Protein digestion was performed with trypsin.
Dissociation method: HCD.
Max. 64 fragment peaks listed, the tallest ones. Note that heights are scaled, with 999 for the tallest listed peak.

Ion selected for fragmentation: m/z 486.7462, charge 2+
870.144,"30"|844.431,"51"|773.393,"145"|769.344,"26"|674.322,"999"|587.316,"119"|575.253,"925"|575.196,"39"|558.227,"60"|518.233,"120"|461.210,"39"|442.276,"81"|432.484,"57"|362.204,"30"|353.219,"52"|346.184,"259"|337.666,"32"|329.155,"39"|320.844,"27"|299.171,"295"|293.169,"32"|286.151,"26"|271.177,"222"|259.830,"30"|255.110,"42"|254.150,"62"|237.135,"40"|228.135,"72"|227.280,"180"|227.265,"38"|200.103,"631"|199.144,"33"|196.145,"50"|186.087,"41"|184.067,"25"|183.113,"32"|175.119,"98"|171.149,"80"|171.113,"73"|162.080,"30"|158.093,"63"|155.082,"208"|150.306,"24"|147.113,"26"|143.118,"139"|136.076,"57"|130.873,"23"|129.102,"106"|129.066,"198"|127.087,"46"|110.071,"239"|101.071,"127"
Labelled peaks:
a2 101.071
b2 129.066
int AV-28 143.118
y1-17 158.093
int AV 171.113
int VV-28 171.149
y1 175.119
int VV 199.144
b3 200.103
a4 271.177
b4 299.171
y3-17 329.155
y7^2 337.666
y3 346.184
y4 461.210
y5 518.233
y6-17 558.227
y6 575.253
y7 674.322
y8 773.393
y9 844.431
Best hit: GAAVVGGDNGR, very strong
Mods: none | Formula: C38H65N15O15 | Calculated monoisotopic mass: 971.4785 Da | Cleavages seen: 8 of 10 | Residues whose order the peaks leave open: G1-A2, N9-G10